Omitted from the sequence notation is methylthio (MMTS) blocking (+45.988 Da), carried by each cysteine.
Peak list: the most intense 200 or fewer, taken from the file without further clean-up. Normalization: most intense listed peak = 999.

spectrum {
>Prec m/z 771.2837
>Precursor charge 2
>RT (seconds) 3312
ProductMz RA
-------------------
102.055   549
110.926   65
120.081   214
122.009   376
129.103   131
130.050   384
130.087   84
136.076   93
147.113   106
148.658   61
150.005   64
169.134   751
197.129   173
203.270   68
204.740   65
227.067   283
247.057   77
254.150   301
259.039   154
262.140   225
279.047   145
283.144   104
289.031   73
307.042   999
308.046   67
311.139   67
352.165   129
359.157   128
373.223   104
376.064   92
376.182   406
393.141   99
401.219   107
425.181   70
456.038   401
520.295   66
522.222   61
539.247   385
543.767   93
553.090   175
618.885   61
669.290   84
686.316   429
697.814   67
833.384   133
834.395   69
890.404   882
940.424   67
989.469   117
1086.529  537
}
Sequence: [Formyl]-CECPVGFFYNDK
Reliability: 0.90
PTMs: formylation on the N-terminus
Chemical formula: C67H92N14O20S4
Monoisotopic mass: 1540.5495 Da
Precursor error: +2.2 ppm
Backbone bonds with an ion: 10 of 11
Protein: Fibrillin-1 (Fbn1, Q61554)
Location: 1793-1804
Organism: Mus musculus
Residues the ladder does not order: C1-E2
Fragment matches: b2 = 307.042, y7 = 890.404, internal PV-28 = 169.134, immonium E = 102.055, y9 = 1086.529, y5 = 686.316, y3 = 376.182, b3 = 456.038, y4 = 539.247, internal PVG = 254.150, y2 = 262.140, immonium F = 120.081, b4 = 553.090, internal PV = 197.129, a2 = 279.047, y6 = 833.384, y1-18 = 129.103, internal GFF = 352.165, y3-17 = 359.157, y8 = 989.469, internal PVGF = 401.219, y1 = 147.113, internal FY-28 = 283.144, internal YND = 393.141, immonium Y = 136.076, y9^2 = 543.767, y5-17 = 669.290, y1-17 = 130.087, internal CP = 247.057, b2-18 = 289.031, internal FYN = 425.181, b2 isotope = 308.046, internal FY = 311.139, a1 = 150.005, y4-17 = 522.222

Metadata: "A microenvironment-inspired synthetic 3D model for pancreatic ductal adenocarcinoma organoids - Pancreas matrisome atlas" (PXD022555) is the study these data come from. The analysed material came from Mus musculus. Conditions of this sample: strain: C57BL/6; material: pancreas; health: normal; extract: extracellular matrix proteins. enzyme=trypsin. The spectra were recorded on Q Exactive HF-X.